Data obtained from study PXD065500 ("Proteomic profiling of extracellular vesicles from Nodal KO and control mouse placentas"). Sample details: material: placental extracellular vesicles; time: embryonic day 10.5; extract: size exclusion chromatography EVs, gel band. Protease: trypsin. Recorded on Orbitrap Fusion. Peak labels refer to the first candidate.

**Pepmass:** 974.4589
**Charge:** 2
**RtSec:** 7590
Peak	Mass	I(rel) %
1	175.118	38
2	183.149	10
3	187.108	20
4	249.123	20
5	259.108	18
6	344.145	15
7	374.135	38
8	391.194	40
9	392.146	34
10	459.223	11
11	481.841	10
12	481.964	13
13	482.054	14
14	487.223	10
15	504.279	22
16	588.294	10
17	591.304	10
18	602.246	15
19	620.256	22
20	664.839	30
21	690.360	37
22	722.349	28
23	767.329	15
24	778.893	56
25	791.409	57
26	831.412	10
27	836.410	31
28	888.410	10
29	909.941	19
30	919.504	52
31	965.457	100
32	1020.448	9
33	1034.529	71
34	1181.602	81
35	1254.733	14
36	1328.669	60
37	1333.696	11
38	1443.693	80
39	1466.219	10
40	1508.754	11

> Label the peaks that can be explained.
mz,ion
175.118,y1
249.123,a2
259.108,b2-H2O
344.145,DLD internal
374.135,b3-H2O
391.194,y3
392.146,b3
487.223,b4-H2O
504.279,y4
591.304,y9(2+)
602.246,b5-H2O
620.256,b5
664.839,y10(2+)
690.360,y5
722.349,y11(2+)
767.329,b6
778.893,y12(2+)
791.409,y6
836.410,y13(2+)
909.941,y14(2+)
919.504,y7
965.457,prec-H2O(2+)
1034.529,y8
1181.602,y9
1328.669,y10
1443.693,y11

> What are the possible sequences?
EFDLDFFDKTWITDR
Match probability: 0.99

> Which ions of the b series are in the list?
b3, b5 and b6.